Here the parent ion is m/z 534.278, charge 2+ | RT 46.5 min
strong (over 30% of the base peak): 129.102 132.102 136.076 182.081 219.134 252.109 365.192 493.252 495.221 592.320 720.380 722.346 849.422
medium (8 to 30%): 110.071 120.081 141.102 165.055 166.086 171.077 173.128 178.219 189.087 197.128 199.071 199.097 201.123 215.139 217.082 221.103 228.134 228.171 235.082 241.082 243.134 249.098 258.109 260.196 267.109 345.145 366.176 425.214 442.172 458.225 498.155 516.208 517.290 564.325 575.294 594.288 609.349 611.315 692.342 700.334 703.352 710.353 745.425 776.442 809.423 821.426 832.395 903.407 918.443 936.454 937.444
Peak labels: 132.102 (y1 +L) | 219.134 (y2 +S) | 252.109 (b2 +NH) | 365.192 (b3 +L) | 493.252 (b4 +Q) | 592.320 (b5 +V) | 720.380 (b6 +Q) | 849.422 (b7 +E) | 425.214 (b7++) | 936.454 (b8 +S) | 201.123 (y2-H2O) | 458.225 (y4-H2O) | 235.082 (b2-NH3) | 832.395 (b7-NH3) | 918.443 (b8-H2O) | 564.325 (a5) | 821.426 (a7) | 189.087 (internal ES-CO) | 199.071 (internal ES-H2O) | 217.082 (internal ES) | 228.134 (internal QV) | 258.109 (internal QE) | 110.071 (H immonium)
Peptide call: NHLQVQESL
Confidence: 99%
PTMs: none
Calculated mass: 1066.5407 Da
Bond coverage: 7 of 8
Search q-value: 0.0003
From protein: Protein ITPRID2 (ITPRID2, P28290)
Protein positions: 522-530
Protein's organism: Homo sapiens
Measured neutral mass: 1066.541 Da
Order not fixed by the main ion series: N1-H2

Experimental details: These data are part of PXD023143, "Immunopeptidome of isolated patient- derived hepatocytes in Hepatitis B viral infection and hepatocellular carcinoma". The biological material was derived from Homo sapiens. The sample: extract: HLA-I bound peptides (immunoprecipitation). No protease digestion was performed before the peptides were measured. Data were collected with HCD fragmentation on Orbitrap Fusion Lumos.